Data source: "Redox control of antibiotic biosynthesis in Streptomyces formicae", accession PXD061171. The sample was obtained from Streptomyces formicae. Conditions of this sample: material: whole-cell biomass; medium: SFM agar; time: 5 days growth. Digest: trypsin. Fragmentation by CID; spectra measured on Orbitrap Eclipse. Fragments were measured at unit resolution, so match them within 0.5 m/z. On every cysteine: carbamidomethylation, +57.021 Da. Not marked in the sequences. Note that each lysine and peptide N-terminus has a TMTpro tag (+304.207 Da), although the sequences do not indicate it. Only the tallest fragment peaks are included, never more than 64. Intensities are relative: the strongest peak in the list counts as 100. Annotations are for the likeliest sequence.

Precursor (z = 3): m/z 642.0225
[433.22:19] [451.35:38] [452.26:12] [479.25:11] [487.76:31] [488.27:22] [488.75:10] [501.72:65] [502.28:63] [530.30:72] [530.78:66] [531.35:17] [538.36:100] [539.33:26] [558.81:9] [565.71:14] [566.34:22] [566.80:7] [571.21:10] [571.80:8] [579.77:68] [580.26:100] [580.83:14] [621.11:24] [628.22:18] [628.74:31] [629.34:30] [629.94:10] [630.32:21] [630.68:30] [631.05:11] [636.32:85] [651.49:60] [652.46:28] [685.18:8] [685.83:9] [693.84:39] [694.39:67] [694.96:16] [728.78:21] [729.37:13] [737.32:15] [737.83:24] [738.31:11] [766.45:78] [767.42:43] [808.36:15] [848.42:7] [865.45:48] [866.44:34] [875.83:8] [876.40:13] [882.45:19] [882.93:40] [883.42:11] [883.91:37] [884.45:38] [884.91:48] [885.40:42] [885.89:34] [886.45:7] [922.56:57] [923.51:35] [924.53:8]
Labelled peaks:
451.35: y1 +K
538.36: y2 +S
651.49: y3 +L
766.45: y4 +D
922.56: y6 +GV
558.81: y8^2+ +GH
694.39: b3 +QFN
808.36: b4 +N
501.72: b6^2+ +GH
579.77: b8^2+ +GV
693.84: b10^2+ +DL
530.30: y7^2+ or b7^2+
737.32: b11^2+ or y11-H2O^2+
865.45: b5 or y5
636.32: p-H2O^3+
452.26: y1 isotope
539.33: y2 isotope
652.46: y3 isotope
767.42: y4 isotope
923.51: y6 isotope
First choice: QFNNGHGVDLSK
ID confidence: near certain, 99%
PTMs: only the fixed ones; Molecular formula: C72[13C]14H136N20[15N]4O25; Theoretical neutral mass: 1923.0460 Da; Intensity explained: 48%; Source protein: Chaperone protein DnaK (dnaK, A0A291QBS4); Location: 213-224; Organism: Streptomyces formicae; Residues the ladder does not order: Q1-N3, G5-H6, G7-V8